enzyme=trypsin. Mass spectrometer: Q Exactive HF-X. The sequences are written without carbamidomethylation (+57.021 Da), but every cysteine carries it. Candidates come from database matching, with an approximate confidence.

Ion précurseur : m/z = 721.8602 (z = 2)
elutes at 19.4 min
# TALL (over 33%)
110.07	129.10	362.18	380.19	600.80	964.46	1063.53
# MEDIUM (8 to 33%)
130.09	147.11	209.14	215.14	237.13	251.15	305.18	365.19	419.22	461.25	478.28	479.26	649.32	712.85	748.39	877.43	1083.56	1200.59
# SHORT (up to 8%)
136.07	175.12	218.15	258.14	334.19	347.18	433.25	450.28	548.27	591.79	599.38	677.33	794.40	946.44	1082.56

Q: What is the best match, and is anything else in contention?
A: EIHVSEVTENSAK (confidence 99%)

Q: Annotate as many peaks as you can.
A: 147.11 [y_1] | 218.15 [y_2] | 305.18 [y_3] | 419.22 [y_4] | 548.27 [y_5] | 649.32 [y_6] | 748.39 [y_7] | 877.43 [y_8] | 964.46 [y_9] | 1063.53 [y_10] | 1200.59 [y_11] | 600.80 [y_11++] | 380.19 [b_3] | 479.26 [b_4] | 794.40 [b_7] | 129.10 [y_1-H2O] | 130.09 [y_1-NH3] | 946.44 [y_9-H2O] | 591.79 [y_11-H2O++] | 362.18 [b_3-H2O] | 461.25 [b_4-H2O] | 677.33 [b_6-H2O] | 215.14 [a_2] | 712.85 [precursor-H2O++] | 209.14 [internal HV-CO] | 237.13 [internal HV] | 251.15 [internal IH] | 110.07 [H immonium]